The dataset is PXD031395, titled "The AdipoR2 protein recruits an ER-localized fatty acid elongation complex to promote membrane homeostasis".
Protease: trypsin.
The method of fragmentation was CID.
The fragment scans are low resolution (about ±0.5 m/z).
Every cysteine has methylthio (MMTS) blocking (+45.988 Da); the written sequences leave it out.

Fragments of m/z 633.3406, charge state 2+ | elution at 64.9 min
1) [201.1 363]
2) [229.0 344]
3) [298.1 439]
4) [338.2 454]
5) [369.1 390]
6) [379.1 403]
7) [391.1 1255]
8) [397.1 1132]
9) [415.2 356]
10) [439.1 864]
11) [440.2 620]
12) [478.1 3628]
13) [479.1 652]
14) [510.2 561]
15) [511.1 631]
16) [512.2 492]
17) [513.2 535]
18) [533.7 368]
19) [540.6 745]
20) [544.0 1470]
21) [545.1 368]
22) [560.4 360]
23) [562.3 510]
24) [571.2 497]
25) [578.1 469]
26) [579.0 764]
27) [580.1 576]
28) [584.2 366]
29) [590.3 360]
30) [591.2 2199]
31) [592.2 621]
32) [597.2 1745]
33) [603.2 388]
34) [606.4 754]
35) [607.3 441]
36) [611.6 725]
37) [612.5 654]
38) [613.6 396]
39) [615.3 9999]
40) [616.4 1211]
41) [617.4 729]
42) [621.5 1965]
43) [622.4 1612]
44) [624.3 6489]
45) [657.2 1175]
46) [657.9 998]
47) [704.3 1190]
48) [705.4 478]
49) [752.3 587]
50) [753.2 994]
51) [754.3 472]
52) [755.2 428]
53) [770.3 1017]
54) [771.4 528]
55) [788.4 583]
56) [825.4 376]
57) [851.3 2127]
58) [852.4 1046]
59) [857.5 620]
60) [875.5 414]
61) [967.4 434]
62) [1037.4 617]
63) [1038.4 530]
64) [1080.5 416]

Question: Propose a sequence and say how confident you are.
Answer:
- EVSVFLLSSER (99%)

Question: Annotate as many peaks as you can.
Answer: 201.1 = a2 | 229.0 = b2 | 298.1 = b3-18 | 391.1 = y3 | 397.1 = b4-18 | 415.2 = b4 | 478.1 = y4 | 479.1 = y4 iso1 | 562.3 = b5 | 591.2 = y5 | 592.2 = y5 iso1 | 624.3 = precursor-18^2 | 657.2 = b6-18 | 704.3 = y6 | 705.4 = y6 iso1 | 770.3 = b7-18 | 771.4 = b7-18 iso1 | 788.4 = b7 | 851.3 = y7 | 852.4 = y7 iso1 | 857.5 = b8-18 | 875.5 = b8 | 1037.4 = y9

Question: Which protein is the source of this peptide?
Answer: Peroxidase skpo-1 (skpo-1, Q20616, Caenorhabditis elegans), residues 193 to 203.